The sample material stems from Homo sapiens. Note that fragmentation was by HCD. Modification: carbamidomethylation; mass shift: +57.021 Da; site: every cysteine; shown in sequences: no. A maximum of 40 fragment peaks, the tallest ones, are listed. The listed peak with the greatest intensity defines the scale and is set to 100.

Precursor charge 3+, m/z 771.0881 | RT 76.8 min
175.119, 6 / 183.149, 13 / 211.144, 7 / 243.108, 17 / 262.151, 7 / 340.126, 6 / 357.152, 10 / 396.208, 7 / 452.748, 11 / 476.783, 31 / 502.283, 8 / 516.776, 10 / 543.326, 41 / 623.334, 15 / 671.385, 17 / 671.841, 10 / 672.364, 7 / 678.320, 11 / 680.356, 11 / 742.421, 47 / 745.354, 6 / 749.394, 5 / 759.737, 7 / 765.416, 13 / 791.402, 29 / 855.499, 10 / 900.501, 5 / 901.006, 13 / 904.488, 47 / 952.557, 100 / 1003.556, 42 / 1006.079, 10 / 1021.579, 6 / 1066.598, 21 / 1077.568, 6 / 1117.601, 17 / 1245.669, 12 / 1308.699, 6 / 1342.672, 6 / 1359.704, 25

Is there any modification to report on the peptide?
Nope.

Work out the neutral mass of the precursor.
It comes to 2310.242 Da, via (m/z − 1.00728) × 3.

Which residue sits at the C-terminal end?
Arginine (R).

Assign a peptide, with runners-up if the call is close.
RTYQELLVNQNPIAQPLASR (prob. 99%)

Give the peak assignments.
- y1, 175.119
- internal-PI-28, 183.149
- internal-PI, 211.144
- internal-NQ, 243.108
- y2, 262.151
- internal-NQN, 357.152
- b6^2, 396.208
- b7^2, 452.748
- y9^2, 476.783
- b8^2, 502.283
- y5, 543.326
- b10^2, 623.334
- y6, 671.385
- b11-17^2, 671.841
- b5, 678.320
- b11^2, 680.356
- y7, 742.421
- p-17^3, 765.416
- b6, 791.402
- y8, 855.499
- b7, 904.488
- y9, 952.557
- b8, 1003.556
- y10, 1066.598
- b9, 1117.601
- b10, 1245.669
- y12, 1308.699
- b11-17, 1342.672
- b11, 1359.704